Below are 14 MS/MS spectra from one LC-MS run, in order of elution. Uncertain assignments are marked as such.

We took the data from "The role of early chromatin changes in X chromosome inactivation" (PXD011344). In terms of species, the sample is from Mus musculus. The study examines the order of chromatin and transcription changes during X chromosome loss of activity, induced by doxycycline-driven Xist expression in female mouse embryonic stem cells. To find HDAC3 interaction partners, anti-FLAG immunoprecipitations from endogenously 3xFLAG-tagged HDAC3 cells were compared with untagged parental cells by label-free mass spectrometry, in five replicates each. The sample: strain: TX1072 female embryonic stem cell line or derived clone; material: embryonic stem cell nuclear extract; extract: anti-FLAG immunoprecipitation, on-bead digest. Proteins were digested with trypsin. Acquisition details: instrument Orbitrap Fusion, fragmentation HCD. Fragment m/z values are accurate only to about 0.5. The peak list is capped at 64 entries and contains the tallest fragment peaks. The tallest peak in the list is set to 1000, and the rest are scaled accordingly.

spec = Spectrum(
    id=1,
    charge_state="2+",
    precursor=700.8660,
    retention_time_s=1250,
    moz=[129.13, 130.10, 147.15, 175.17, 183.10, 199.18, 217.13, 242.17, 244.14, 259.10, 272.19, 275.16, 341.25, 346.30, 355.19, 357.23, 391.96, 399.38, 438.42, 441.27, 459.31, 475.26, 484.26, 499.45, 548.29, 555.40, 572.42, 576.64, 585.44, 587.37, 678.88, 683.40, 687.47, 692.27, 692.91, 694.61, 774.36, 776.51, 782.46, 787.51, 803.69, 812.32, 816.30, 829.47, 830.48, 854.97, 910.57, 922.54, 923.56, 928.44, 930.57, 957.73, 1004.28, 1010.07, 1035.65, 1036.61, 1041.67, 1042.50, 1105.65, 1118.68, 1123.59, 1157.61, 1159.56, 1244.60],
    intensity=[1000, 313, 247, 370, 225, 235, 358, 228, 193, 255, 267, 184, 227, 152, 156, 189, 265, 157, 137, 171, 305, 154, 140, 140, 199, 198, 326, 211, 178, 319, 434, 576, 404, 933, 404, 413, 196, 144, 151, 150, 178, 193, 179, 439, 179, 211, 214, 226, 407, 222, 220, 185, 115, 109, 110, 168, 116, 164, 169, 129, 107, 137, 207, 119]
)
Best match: none found

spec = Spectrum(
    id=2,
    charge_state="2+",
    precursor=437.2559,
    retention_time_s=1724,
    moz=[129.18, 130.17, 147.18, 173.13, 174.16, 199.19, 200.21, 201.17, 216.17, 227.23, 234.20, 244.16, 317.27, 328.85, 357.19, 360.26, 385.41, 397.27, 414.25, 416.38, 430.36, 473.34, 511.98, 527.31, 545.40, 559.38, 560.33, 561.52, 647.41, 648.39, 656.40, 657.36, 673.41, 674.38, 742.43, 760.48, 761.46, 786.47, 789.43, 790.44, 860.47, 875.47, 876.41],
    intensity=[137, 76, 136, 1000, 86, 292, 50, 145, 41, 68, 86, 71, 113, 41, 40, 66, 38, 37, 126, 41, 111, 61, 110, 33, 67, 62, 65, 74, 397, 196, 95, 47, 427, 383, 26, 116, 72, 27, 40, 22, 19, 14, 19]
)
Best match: SLNELGIK
Chance of being right: 60%
Other candidates: LSQDLAVK (30%)
Marked peaks (best match): [(129.18, "y1-H2O"), (147.18, "y1"), (173.13, "a2"), (201.17, "b2"), (317.27, "y3"), (430.36, "y4"), (559.38, "y5"), (656.40, "y6-NH3"), (657.36, "y6-NH3 iso1"), (673.41, "y6"), (786.47, "y7")]

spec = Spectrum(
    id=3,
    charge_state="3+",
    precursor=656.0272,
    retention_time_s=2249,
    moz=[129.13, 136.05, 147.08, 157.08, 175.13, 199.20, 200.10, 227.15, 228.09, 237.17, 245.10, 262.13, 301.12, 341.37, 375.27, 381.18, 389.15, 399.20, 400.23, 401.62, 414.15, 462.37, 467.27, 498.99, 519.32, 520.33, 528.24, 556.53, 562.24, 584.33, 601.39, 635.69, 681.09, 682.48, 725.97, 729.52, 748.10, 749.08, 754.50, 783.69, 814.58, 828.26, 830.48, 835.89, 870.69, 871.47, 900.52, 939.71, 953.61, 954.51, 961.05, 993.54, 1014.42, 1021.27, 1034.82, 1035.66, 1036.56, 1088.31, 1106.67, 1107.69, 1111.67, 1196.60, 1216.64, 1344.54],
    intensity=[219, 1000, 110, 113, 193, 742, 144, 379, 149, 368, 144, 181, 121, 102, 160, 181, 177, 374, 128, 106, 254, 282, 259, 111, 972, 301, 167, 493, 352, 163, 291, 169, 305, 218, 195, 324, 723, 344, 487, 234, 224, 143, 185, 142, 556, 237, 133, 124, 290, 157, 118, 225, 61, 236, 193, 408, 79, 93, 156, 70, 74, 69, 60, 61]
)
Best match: LLSSAPYQLYTKPSAAQK
Chance of being right: 99%
Other candidates: none
Marked peaks: [(129.13, "y1-H2O"), (136.05, "immonium Y"), (147.08, "y1"), (199.20, "a2"), (227.15, "b2"), (301.12, "y6²⁺"), (399.20, "y4-H2O"), (400.23, "y4-H2O iso1"), (498.99, "y13³⁺"), (584.33, "y6-NH3"), (601.39, "y6"), (729.52, "y7"), (748.10, "y13²⁺"), (783.69, "y14²⁺"), (830.48, "y8"), (870.69, "y16²⁺"), (993.54, "y9"), (1106.67, "y10"), (1107.69, "y10 iso1"), (1216.64, "y11-H2O")]

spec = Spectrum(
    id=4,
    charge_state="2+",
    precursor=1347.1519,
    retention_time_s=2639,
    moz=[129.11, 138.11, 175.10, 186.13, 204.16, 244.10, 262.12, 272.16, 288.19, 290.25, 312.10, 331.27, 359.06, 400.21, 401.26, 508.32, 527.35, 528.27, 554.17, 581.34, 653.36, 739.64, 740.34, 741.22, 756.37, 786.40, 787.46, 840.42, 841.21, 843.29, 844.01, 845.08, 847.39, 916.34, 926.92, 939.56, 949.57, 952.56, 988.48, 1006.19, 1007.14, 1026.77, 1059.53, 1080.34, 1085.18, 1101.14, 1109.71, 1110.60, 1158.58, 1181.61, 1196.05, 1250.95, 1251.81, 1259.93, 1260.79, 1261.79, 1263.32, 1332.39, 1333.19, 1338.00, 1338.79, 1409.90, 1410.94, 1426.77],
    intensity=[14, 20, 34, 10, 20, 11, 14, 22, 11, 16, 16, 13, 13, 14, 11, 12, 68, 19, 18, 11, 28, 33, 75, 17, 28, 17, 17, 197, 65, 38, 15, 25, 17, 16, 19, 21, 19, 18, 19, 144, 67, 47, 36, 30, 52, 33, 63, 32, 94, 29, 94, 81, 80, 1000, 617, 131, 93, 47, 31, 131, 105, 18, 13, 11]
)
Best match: unidentified

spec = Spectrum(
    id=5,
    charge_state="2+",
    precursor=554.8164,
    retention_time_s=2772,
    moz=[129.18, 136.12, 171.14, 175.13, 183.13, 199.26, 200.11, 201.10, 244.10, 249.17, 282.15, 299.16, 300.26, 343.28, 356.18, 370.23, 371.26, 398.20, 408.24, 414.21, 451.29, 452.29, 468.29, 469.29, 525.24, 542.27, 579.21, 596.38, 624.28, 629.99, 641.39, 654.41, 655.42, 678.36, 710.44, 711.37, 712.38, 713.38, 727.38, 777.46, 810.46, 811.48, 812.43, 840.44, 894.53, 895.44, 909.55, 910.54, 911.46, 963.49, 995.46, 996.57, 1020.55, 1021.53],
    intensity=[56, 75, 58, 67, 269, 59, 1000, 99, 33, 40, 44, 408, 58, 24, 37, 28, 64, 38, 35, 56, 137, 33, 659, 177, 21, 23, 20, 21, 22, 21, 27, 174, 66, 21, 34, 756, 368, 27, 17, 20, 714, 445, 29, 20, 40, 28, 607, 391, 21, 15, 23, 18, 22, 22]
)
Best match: unassigned

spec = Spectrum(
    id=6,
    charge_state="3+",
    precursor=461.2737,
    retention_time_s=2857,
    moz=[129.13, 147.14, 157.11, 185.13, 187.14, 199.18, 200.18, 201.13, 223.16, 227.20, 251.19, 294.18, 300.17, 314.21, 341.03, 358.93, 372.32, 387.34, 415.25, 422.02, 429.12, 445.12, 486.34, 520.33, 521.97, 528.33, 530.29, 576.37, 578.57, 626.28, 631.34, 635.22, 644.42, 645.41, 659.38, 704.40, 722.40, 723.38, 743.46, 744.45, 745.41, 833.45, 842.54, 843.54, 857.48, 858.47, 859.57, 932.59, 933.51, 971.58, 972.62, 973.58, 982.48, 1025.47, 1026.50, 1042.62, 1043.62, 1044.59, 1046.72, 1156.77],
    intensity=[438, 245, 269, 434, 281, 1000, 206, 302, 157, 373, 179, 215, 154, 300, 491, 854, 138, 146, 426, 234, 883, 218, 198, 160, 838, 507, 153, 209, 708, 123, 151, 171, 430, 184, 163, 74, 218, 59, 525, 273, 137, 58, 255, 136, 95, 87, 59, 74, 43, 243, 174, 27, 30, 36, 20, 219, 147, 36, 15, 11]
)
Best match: no reliable match

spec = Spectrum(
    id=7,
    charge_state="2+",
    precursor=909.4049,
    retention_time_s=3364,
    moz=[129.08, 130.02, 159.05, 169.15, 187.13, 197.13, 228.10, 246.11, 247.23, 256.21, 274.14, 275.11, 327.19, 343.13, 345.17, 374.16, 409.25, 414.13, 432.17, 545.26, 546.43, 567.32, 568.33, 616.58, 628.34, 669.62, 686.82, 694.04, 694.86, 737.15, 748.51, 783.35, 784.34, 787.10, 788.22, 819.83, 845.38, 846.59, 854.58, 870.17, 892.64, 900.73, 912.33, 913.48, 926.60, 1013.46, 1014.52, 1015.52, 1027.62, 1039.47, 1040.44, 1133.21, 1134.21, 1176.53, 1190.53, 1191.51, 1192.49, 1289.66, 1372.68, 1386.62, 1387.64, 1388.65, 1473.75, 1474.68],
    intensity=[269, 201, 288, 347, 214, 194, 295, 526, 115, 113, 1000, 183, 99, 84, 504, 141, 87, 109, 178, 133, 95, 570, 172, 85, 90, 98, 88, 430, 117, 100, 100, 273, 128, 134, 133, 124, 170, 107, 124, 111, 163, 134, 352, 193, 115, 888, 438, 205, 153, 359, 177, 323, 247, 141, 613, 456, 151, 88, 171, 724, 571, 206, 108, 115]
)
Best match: no peptide assigned

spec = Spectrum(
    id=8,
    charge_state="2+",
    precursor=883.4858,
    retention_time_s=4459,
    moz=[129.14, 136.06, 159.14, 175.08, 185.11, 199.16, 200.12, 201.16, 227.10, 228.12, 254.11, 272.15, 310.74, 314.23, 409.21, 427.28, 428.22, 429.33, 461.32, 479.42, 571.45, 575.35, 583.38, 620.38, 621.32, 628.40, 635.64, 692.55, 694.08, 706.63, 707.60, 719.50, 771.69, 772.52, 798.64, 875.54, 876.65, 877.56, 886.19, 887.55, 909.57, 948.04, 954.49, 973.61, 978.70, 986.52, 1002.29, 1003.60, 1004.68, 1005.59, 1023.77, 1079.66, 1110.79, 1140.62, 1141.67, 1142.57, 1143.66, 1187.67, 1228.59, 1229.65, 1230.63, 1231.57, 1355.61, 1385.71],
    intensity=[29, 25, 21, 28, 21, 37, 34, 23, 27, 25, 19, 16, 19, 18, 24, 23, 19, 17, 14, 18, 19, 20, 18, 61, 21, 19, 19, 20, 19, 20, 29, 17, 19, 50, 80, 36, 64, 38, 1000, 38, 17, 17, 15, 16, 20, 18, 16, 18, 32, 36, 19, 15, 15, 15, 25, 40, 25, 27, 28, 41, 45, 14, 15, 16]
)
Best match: unknown

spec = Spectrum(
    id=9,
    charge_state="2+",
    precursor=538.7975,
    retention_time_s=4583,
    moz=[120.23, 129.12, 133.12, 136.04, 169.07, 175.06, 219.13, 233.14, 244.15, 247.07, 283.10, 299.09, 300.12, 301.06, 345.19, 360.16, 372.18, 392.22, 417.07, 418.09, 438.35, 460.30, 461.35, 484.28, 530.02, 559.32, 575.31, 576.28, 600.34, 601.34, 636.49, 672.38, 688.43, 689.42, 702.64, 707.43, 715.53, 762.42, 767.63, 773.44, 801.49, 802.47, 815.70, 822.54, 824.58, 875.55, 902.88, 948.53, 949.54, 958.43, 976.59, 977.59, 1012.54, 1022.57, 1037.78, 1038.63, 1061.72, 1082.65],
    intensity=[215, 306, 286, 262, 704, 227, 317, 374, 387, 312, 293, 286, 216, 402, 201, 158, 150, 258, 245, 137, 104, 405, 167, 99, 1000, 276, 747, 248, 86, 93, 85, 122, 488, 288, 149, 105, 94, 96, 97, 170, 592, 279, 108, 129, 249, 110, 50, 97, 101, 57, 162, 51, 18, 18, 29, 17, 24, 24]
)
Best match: QFLIDWVR
Chance of being right: 95%
Other candidates: none
Marked peaks: [(120.23, "immonium F"), (175.06, "y1"), (372.18, "b3-NH3"), (460.30, "y3"), (461.35, "y3 iso1"), (484.28, "b4-H2O"), (530.02, "precursor-H2O²⁺"), (575.31, "y4"), (576.28, "y4 iso1"), (600.34, "b5-NH3"), (688.43, "y5"), (689.42, "y5 iso1"), (801.49, "y6"), (802.47, "y6 iso1"), (948.53, "y7")]

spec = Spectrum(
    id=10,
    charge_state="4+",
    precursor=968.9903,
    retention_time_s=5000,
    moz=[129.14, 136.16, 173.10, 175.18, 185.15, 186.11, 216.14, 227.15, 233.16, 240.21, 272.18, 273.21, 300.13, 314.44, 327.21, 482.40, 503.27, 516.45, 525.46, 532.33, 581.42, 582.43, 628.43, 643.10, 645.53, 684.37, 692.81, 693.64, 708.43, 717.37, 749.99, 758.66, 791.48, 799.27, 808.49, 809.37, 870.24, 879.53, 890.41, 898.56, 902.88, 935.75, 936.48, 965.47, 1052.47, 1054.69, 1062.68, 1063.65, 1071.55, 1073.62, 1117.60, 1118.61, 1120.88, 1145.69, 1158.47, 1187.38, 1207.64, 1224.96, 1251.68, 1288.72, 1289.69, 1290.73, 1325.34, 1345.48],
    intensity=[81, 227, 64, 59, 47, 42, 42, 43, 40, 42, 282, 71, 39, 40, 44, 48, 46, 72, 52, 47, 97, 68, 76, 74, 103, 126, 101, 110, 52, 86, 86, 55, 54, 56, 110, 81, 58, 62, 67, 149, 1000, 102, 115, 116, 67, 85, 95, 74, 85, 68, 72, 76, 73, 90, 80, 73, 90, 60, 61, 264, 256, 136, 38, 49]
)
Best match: not identified

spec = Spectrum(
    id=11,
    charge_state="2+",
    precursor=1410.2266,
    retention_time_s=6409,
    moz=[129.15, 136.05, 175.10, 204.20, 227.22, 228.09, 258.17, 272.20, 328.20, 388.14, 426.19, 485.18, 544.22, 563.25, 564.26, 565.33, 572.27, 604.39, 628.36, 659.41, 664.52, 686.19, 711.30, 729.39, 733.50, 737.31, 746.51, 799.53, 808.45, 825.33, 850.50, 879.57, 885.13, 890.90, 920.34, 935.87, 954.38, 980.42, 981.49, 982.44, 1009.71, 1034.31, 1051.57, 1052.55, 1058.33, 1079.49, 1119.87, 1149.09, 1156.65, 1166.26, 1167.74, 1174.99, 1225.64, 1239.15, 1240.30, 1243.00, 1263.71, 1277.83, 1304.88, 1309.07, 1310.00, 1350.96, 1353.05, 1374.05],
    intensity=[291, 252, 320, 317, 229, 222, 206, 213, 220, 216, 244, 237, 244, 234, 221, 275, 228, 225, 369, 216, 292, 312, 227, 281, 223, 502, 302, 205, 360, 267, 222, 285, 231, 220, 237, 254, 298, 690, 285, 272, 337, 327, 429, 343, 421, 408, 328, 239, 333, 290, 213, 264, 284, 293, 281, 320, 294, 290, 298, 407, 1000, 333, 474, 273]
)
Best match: unidentified

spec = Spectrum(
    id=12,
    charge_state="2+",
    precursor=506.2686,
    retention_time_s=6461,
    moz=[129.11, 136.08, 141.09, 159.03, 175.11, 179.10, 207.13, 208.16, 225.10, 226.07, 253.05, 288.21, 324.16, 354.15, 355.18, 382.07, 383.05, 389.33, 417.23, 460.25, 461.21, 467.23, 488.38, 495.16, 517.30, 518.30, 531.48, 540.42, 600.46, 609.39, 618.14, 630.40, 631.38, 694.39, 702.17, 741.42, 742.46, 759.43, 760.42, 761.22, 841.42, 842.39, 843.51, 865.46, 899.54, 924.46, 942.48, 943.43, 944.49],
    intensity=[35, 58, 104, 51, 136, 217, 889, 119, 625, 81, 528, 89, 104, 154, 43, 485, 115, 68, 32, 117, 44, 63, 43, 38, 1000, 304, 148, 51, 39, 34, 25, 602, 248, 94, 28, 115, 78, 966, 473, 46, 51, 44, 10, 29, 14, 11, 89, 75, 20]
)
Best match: no reliable match

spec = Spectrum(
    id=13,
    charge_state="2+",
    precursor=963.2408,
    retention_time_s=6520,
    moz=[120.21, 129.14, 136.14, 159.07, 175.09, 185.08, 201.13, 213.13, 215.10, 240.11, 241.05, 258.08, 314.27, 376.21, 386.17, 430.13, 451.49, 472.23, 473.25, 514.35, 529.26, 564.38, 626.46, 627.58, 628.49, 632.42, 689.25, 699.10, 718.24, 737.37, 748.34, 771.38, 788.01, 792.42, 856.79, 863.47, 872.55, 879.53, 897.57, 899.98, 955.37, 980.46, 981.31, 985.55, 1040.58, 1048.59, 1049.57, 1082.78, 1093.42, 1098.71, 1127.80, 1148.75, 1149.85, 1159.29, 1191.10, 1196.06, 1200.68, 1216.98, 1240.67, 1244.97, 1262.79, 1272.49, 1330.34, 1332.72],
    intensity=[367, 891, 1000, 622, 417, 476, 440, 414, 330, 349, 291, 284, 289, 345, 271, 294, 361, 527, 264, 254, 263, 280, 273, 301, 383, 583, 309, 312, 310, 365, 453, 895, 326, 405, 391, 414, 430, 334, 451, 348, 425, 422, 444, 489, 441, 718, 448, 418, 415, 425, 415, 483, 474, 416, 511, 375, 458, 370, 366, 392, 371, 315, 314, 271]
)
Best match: no peptide assigned

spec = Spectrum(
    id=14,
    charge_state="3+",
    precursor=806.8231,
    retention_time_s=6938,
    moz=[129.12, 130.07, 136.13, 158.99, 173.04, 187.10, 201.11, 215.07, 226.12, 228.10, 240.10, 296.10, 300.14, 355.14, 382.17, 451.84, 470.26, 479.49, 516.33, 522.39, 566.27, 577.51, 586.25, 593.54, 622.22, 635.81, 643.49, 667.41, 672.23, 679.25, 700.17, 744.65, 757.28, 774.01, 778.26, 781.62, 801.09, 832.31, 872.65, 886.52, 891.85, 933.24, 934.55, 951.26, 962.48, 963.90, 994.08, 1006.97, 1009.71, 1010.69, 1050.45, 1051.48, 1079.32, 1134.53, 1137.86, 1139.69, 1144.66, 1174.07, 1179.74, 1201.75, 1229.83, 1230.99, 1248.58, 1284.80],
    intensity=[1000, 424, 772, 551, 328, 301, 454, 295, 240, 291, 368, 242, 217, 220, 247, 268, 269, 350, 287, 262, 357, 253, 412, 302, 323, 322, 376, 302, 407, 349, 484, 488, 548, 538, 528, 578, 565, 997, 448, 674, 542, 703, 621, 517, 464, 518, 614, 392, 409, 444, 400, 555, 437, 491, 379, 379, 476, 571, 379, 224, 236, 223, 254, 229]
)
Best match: none found